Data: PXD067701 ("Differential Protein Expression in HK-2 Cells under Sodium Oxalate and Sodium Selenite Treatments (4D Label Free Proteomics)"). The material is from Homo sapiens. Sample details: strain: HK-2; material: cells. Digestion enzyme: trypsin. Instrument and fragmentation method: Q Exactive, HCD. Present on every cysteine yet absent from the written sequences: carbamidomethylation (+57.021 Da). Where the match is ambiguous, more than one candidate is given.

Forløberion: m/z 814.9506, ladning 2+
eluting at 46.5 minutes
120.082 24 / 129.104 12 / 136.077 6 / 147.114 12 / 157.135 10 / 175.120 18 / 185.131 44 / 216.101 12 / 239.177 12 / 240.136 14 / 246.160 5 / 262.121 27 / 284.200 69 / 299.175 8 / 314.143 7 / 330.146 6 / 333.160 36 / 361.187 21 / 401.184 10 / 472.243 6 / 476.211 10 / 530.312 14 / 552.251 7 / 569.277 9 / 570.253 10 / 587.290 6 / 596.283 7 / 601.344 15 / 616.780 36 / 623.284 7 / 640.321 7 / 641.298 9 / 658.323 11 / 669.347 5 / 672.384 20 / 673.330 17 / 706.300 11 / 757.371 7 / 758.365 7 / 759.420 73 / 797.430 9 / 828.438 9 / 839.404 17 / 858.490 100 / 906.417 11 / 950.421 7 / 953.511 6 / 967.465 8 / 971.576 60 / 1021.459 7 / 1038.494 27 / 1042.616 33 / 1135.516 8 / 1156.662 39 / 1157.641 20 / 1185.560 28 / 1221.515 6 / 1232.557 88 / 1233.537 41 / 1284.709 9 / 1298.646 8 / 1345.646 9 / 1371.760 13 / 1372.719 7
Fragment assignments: y1 175.12, b3-18 240.14, y2 246.16, internal AIV 284.20, internal NAI 299.18, internal SQN 330.15, internal SQNA 401.18, y5 530.31, b6-18 569.28, b6-17 570.25, b6 587.29, y6 601.34, b7-18 640.32, b7-17 641.30, b7 658.32, y7 672.38, y8 759.42, y9 858.49, y10 971.58, y11 1042.62, y12 1156.66, y13 1284.71, y14 1371.76
Peptide matches:
1) ASVSQNAIVSAAGNIAR (confidence 0.99)
Calculated mass: 1627.8642 Da
Error: +13.8 ppm
Intensity explained: 46%
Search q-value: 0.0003
Neutral mass: 1627.887 Da
Specificity: one end was not made by the enzyme